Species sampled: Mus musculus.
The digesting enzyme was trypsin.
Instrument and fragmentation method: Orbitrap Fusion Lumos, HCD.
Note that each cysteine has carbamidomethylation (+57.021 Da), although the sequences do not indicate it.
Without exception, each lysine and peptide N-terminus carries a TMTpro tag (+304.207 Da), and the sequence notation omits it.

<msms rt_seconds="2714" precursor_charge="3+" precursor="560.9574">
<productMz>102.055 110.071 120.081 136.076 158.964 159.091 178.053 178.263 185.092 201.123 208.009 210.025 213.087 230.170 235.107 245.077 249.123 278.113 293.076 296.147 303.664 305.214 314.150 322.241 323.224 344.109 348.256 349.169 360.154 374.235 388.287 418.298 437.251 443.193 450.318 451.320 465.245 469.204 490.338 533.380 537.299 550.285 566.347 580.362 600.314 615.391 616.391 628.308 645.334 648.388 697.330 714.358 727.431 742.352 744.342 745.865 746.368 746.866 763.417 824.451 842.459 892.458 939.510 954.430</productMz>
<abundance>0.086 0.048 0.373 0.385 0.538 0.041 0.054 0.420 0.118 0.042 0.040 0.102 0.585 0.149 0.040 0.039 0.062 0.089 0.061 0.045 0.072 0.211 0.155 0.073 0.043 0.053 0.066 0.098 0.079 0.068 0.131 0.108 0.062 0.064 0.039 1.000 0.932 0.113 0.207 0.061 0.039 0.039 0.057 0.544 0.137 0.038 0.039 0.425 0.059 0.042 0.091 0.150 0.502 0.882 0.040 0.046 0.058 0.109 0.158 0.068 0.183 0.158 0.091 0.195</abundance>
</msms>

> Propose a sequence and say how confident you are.
CYNPDFEK
Match confidence: high, 99%
Could also be: none close

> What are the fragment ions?
mz,ion
102.055,immonium E
120.081,immonium F
136.076,immonium Y
185.092,int. PD-CO
213.087,int. PD
278.113,int. YN
305.214,whole tag
360.154,int. PDF
437.251,a1
451.320,y1
465.245,b1
580.362,y2
600.314,a2
628.308,b2
714.358,a3
727.431,y3
742.352,b3
824.451,y4-H2O
842.459,y4
939.510,y5
954.430,b5

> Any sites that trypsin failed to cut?
No missed cleavages.